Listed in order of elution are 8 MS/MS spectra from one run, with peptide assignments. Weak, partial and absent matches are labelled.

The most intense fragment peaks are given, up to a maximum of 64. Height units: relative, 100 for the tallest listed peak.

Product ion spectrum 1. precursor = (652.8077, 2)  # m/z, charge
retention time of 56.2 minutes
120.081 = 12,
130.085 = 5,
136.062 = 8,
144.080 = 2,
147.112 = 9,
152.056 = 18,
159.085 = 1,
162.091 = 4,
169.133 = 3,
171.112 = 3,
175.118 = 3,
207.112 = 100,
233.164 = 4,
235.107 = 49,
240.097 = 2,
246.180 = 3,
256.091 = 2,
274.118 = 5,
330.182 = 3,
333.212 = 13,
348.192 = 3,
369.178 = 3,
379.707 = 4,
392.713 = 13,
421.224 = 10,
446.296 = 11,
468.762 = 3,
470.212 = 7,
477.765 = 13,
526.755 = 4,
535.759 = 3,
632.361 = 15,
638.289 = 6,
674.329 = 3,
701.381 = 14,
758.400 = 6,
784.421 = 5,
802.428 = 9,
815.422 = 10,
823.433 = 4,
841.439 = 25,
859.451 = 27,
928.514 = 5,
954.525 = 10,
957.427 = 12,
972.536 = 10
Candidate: SFLGTS[Phospho]GELSVK
Est. probability: 0.95
Residues the ladder does not order: S1-F2, G4-S6, G7-E8
Peak assignments: {"imm. F": 120.081, "y1-NH3": 130.085, "y1": 147.112, "internal LG": 171.112, "a2": 207.112, "b2": 235.107, "y2": 246.180, "b3-H2O": 330.182, "y3": 333.212, "b3": 348.192, "y4": 446.296, "y9-H2O 2+": 470.212, "y10-H2O 2+": 526.755, "y10 2+": 535.759, "y6": 632.361, "y7-H3PO4": 701.381, "y8-H3PO4": 802.428, "y9-H3PO4": 859.451, "y9": 957.427, "y10-H3PO4": 972.536}

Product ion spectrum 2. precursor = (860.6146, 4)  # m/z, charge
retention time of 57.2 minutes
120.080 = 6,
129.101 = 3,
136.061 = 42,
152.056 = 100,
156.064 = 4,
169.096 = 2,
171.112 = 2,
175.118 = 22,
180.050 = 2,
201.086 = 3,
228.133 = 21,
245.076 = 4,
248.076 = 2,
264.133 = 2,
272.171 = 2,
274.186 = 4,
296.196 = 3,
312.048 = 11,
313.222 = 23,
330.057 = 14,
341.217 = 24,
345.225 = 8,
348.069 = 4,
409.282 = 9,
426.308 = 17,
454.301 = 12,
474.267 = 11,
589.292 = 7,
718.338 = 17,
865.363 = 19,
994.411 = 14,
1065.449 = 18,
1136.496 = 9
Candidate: LGGLLPAGGENGPEATDVS[Phospho]DEDEAAEM[Oxidation]EDEAVR
Est. probability: 0.60
Also possible: LGGLLPAGGENGPEAT[Phospho]DVSDEDEAAEM[Oxidation]EDEAVR, probability 0.30
Peak assignments, taking the likeliest candidate: {"internal PA": 169.096, "b2": 171.112, "y1": 175.118, "internal EA": 201.086, "b3": 228.133, "internal DE": 245.076, "y2": 274.186, "a4": 313.222, "b4": 341.217, "y3": 345.225, "a5": 426.308, "b5": 454.301, "y4": 474.267, "y5": 589.292, "y6": 718.338, "y7": 865.363, "y8": 994.411, "y9": 1065.449, "y10": 1136.496}

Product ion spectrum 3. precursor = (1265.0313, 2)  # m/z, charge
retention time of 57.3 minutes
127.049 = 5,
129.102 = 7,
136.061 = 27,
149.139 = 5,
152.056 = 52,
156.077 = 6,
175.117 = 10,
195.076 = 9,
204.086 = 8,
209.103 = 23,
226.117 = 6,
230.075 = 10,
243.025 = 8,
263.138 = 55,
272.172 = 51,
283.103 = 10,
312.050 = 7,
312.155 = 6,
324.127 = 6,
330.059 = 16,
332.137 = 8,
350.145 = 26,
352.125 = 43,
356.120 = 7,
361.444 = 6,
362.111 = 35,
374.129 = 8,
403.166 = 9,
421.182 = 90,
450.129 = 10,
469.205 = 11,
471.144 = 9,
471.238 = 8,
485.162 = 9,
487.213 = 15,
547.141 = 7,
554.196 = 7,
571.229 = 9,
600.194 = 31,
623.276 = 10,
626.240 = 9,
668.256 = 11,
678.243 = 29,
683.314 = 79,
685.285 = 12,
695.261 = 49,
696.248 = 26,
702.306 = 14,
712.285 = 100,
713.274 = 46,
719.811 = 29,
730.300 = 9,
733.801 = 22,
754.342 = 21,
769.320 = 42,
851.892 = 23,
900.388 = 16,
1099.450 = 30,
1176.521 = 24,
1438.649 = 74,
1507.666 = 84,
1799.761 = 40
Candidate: ENGSDNLPPS[Phospho]PGSGDQTLPDHAPF
Est. probability: 0.85
Also possible: ENGSDNLPPSPGSGDQT[Phospho]LPDHAPF, probability 0.05
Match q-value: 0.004
Residues the ladder does not order: E1-L7, P8-S10, P11-L18, P19-D20, H21-A22, P23-F24
Peak assignments, taking the likeliest candidate: {"y2": 263.138, "b3-H2O": 283.103, "internal PDH": 350.145, "internal PPS[Phospho]": 362.111, "internal NGSD": 374.129, "internal PDHA": 421.182, "y4": 471.238, "b5-H2O": 485.162, "b6-NH3": 600.194, "y6": 683.314, "a7": 702.306, "b7-H2O": 712.285, "b7-NH3": 713.274, "b7": 730.300, "y15-H3PO4 2+": 754.342, "y17 2+": 900.388, "y14": 1438.649, "y15-H3PO4": 1507.666, "y17": 1799.761}

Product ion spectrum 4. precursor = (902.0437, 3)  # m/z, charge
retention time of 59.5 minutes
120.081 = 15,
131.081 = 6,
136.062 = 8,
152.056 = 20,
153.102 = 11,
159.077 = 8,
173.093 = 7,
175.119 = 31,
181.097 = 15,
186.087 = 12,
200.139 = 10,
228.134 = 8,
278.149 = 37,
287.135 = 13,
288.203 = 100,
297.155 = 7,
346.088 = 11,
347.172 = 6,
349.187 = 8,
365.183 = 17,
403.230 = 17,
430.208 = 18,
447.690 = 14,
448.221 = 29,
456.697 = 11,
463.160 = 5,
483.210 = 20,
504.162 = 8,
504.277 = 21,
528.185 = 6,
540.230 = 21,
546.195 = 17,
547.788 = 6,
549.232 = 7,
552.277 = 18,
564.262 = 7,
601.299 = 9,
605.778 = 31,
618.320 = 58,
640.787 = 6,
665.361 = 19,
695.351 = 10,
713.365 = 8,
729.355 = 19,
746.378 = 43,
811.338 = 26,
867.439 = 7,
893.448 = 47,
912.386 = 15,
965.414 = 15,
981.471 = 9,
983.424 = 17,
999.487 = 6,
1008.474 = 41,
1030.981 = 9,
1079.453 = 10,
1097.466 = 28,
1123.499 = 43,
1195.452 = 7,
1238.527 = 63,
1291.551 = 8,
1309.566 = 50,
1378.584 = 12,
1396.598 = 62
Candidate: T[Phospho]PPST[Phospho]PPATANLSADDDFQNTDLR
Est. probability: 0.90
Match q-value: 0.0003
Residues the ladder does not order: T1-S4, P6-N11
Peak assignments: {"imm. F": 120.081, "internal SA-CO": 131.081, "internal SA": 159.077, "internal AT": 173.093, "y1": 175.119, "b2-H3PO4": 181.097, "internal AN": 186.087, "internal NL-CO": 200.139, "internal NL": 228.134, "b3-H3PO4": 278.149, "internal TAN": 287.135, "y2": 288.203, "internal DDD": 346.088, "b4-H3PO4": 365.183, "y3": 403.230, "b4": 463.160, "y4": 504.277, "b5-H3PO4": 546.195, "internal PPATAN": 552.277, "y5-NH3": 601.299, "y5": 618.320, "y6-NH3": 729.355, "y6": 746.378, "b8-H3PO4": 811.338, "y7": 893.448, "b9-H3PO4": 912.386, "b10-H3PO4": 983.424, "y8": 1008.474, "y19 2+": 1030.981, "b11-H3PO4": 1097.466, "y9": 1123.499, "b11": 1195.452, "y10": 1238.527, "y11-H2O": 1291.551, "y11": 1309.566, "y12-H2O": 1378.584, "y12": 1396.598}

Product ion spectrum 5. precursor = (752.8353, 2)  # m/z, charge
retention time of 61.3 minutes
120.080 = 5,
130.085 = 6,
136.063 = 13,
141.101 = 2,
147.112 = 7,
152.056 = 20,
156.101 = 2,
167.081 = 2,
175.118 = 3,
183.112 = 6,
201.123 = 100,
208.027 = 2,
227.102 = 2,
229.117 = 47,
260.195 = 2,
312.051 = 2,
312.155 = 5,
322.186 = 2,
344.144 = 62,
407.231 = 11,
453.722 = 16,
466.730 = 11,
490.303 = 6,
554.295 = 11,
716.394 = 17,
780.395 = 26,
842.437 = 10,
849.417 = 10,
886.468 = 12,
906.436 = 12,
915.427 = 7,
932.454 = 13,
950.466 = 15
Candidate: DIDITS[Phospho]PEFM[Oxidation]IK
Est. probability: 0.95
Also possible: DIDIT[Phospho]SPEFM[Oxidation]IK, probability 0.05
Residues the ladder does not order: D1-I2, I4-S6, P7-E8
Peak assignments, taking the likeliest candidate: {"imm. F": 120.080, "y1-NH3": 130.085, "y1": 147.112, "a2": 201.123, "internal PE": 227.102, "b2": 229.117, "y2": 260.195, "b3": 344.144, "y3": 407.231, "y4-CH4SO": 490.303, "y4": 554.295, "y6-CH4SO": 716.394, "y6": 780.395, "y7-H3PO4": 849.417, "y8-H3PO4": 950.466}

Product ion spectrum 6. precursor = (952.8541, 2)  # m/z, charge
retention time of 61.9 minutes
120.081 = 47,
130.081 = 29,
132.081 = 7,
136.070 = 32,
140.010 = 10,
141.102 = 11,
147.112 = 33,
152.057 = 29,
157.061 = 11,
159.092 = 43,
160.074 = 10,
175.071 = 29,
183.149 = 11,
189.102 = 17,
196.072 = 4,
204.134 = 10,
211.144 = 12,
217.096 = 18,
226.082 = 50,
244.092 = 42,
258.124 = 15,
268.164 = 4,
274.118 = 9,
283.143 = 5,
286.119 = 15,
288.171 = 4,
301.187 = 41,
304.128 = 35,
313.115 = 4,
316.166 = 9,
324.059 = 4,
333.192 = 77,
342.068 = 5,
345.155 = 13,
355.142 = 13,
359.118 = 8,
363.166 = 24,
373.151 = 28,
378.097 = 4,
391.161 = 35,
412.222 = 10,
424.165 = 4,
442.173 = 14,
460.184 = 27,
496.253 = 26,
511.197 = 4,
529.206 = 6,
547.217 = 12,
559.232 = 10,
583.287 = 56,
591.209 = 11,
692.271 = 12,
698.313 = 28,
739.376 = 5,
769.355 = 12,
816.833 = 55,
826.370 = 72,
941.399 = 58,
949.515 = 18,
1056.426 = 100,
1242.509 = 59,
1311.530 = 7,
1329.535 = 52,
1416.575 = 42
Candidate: SSS[Phospho]FSSWDDGADSYWK
Est. probability: 0.95
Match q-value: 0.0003
Residues the ladder does not order: none
Peak assignments: {"imm. F": 120.081, "y1": 147.112, "b2-H2O": 157.061, "imm. W": 159.092, "b2": 175.071, "b3-H3PO4": 244.092, "internal SW": 274.118, "y2-NH3": 316.166, "b3-H2O": 324.059, "y2": 333.192, "b3": 342.068, "internal DDGA": 359.118, "b4-H3PO4": 391.161, "y3": 496.253, "y4": 583.287, "y5": 698.313, "y6": 769.355, "y14-H3PO4 2+": 816.833, "y7": 826.370, "y8": 941.399, "y9": 1056.426, "y10": 1242.509, "y11-H2O": 1311.530, "y11": 1329.535, "y12": 1416.575}

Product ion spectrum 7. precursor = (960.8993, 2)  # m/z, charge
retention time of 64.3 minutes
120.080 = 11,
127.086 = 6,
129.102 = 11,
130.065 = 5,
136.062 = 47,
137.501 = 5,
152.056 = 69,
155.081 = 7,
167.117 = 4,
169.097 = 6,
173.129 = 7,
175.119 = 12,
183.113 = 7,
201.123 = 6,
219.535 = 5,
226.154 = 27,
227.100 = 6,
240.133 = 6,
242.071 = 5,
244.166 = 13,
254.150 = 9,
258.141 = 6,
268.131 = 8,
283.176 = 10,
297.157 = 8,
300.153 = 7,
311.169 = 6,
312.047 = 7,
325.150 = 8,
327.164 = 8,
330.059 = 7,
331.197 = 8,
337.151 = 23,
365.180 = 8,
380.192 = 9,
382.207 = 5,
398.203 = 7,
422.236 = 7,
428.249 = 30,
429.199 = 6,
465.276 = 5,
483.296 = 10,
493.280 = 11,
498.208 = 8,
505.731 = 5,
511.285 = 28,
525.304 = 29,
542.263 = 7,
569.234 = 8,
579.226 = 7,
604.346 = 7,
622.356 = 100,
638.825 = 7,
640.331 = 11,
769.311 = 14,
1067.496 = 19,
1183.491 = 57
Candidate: AS[Phospho]LGSLEGEVEAEAS[Phospho]SPK
Est. probability: 0.35
Also possible: ASLGS[Phospho]LEGEVEAEAS[Phospho]SPK, probability 0.30; AS[Phospho]LGSLEGEVEAEASS[Phospho]PK, probability 0.15; ASLGS[Phospho]LEGEVEAEASS[Phospho]PK, probability 0.15
Peak assignments, taking the likeliest candidate: {"y1-H2O": 129.102, "y2-H2O": 226.154, "y2": 244.166, "b3-H3PO4": 254.150, "internal LEG": 300.153, "b4-H3PO4": 311.169, "y3": 331.197, "b5-H3PO4": 398.203, "internal LEGE": 429.199, "b6-H3PO4": 511.285, "y5": 569.234, "b7-H3PO4": 640.331, "y7": 769.311, "y11": 1183.491}

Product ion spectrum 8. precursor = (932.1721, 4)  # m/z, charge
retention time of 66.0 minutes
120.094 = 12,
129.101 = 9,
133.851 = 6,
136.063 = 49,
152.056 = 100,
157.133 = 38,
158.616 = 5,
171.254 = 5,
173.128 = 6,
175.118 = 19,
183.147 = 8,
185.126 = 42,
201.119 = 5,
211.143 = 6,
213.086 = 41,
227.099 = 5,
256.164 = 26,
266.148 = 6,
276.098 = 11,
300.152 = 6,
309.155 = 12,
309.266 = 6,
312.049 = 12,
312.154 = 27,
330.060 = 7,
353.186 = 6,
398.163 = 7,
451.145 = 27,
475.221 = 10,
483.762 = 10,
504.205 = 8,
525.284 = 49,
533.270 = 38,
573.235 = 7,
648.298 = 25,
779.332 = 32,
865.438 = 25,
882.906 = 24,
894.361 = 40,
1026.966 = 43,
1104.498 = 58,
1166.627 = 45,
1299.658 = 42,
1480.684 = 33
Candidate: LAALKDEPQTVPDVPSFGDS[Phospho]PPLS[Phospho]PIDMDTQER
Est. probability: 0.55
Also possible: LAALKDEPQTVPDVPS[Phospho]FGDSPPLS[Phospho]PIDMDTQER, probability 0.15; LAALKDEPQT[Phospho]VPDVPSFGDSPPLS[Phospho]PIDMDTQER, probability 0.10; LAALKDEPQTVPDVPS[Phospho]FGDS[Phospho]PPLSPIDMDTQER, probability 0.05
Peak assignments, taking the likeliest candidate: {"a2": 157.133, "y1": 175.118, "internal PL-CO": 183.147, "b2": 185.126, "internal PL": 211.143, "internal PD": 213.086, "b3": 256.164, "internal VPD": 312.154, "b9 2+": 483.762, "internal PSFGD": 504.205, "b10-H2O 2+": 525.284, "y4": 533.270, "y5": 648.298, "y6": 779.332, "y7": 894.361, "y9": 1104.498, "b11": 1166.627, "y13-H3PO4": 1480.684}

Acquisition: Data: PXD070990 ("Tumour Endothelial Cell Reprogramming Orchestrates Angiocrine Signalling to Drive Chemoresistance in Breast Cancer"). The biological material was derived from Mus musculus. Cells lysed in 8 M urea, reduced, alkylated, trypsin-bead digested, C18 desalted; phosphopeptides enriched with TiO2; label-free LC-MS/MS on Q Exactive, Mascot search, Pescal quantification. Experimental condition: strain: MMTV-PyMT tumour-derived cancer cells; material: cultured tumour epithelial cells; time: 2 days; extract: phosphopeptides (TiO2 enrichment). The digestion used trypsin. Measurements were performed with Q Exactive as the instrument.